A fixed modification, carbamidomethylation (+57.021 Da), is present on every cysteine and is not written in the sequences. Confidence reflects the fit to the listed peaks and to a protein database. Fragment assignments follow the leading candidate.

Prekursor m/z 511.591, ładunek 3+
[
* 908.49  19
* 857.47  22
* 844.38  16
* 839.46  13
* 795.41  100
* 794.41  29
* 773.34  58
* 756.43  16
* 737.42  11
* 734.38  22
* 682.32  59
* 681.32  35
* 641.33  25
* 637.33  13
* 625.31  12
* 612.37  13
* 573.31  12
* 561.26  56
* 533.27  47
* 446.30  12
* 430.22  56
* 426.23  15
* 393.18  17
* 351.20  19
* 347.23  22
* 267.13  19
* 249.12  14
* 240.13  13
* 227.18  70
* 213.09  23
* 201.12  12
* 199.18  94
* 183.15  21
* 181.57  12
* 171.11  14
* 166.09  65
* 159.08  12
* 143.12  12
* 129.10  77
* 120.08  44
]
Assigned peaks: 347.23 [y3]; 446.30 [y4]; 430.22 [b3]; 561.26 [b4]; 773.34 [b6]; 844.38 [b7]; 201.12 [y2-H2O]; 533.27 [a4]
Candidate: RLCMPDANEVKSL
Posterior probability: 99%
PTMs: only the fixed ones; Monoisotopic mass: 1531.7487 Da; Explained intensity: 23%; Backbone bonds with an ion: 6 of 12; Source protein: Inositol polyphosphate 5-phosphatase OCRL (OCRL, Q01968); Location: 426-438; Organism: Homo sapiens; Precursor neutral mass: 1531.751 Da; Residues the ladder does not order: R1-C3, P5-D6, N8-E9, K11-L13

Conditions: The sample under study is from Homo sapiens. Protease used: chymotrypsin. MS2 spectra: HCD, acquired on Orbitrap Eclipse.